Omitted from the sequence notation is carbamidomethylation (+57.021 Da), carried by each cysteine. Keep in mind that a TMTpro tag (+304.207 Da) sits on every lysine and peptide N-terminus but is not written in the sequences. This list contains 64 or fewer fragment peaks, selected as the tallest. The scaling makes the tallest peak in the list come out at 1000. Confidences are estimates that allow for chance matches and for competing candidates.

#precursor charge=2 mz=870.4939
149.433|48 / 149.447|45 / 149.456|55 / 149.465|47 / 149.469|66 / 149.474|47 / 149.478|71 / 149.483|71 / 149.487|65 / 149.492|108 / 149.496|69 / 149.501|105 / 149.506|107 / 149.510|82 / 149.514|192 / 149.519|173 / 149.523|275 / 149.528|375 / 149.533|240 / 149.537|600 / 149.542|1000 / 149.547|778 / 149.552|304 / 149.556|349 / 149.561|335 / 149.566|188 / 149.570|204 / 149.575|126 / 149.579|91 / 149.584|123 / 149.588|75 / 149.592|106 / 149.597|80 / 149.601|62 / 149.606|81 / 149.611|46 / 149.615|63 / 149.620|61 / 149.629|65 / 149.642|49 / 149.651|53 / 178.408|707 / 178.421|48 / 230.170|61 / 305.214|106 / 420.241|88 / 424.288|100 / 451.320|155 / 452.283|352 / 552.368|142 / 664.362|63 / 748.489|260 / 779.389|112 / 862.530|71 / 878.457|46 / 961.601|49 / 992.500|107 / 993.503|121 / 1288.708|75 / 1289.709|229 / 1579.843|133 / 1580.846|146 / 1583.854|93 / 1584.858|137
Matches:
#1 FPDDVNPVTK (prob. 90%)
PTMs: only the fixed ones
Elemental formula: C67[13C]14H128N14[15N]4O23
Precursor error: -1.1 ppm
Share of listed intensity explained: 17%
Bonds covered: 7 of 9
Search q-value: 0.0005
Precursor neutral mass: 1738.973 Da
Peak labels: 452.28 b1, 748.49 y4, 451.32 y1, 552.37 y2, 993.50 b6 isotope, 779.39 b4, 992.50 b6, 305.21 whole tag, 424.29 a1, 1288.71 y9, 862.53 y5, 664.36 b3, 961.60 y6, 878.46 b5

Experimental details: Organism of origin: Homo sapiens. Conditions of this sample: strain: HCT116; material: cell lysate; extract: soluble fraction after 48-58 °C heat gradient; multiplexed treatments: water control, O-acetyl-ADP-ribose, ADP-ribose, nicotinamide, NAD, AMP (1 mM each). Enzyme: trypsin. Peptides were fragmented with HCD and the spectra were recorded on Orbitrap Fusion Lumos.